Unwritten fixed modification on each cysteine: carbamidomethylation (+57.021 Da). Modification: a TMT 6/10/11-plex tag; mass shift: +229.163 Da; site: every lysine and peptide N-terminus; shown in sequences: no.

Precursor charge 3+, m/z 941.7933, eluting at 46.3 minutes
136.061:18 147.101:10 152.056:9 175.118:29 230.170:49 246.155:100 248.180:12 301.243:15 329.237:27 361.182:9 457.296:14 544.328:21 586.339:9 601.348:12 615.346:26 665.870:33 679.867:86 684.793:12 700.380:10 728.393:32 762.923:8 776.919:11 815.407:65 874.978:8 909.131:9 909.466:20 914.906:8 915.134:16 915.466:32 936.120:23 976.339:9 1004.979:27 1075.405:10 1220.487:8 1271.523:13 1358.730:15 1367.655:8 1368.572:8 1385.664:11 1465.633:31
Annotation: 175.118 is y1; 246.155 is y2; 361.182 is y3; 976.339 is y7; 1075.405 is y8; 1271.523 is y10; 1368.572 is y11; 684.793 is y11²⁺; 1465.633 is y12; 1004.979 is y15²⁺; 329.237 is b1; 457.296 is b2; 586.339 is b3; 700.380 is b4; 815.407 is b5; 615.346 is b7²⁺; 1358.730 is b8; 679.867 is b8²⁺; 728.393 is b9²⁺; 776.919 is b10²⁺; 874.978 is b12²⁺; 301.243 is a1; 909.131 is p-H3PO4³⁺; 936.120 is p-NH3³⁺; 544.328 is int(GKE); 230.170 is whole tag; 909.466 is p-H3PO4³⁺ 13C
Peptide candidates:
1. VQENDGKEPPPVVNY[+79.9663]EEDAR - high, 99%
Elemental formula: C113[13C]8H190N29[15N]2O44P
Monoisotopic mass: 2822.3530 Da
Precursor error: +1.8 ppm
Bonds covered: 14 of 19
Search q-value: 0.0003
Source protein: Tyrosine-protein kinase Fer (FER, P16591)
Species: Homo sapiens
Stretches of unproven order: G6-K7, P11-V12, N14-E17

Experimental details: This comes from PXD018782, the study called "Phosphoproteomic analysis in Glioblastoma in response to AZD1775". The sample comes from Homo sapiens. Sample details: strain: patient-derived xenograft line GBM12; material: glioblastoma xenograft tumour tissue; health: glioblastoma; method: TMT10plex labelling. Enzymatic digestion was performed using trypsin. For these spectra the fragmentation method was HCD.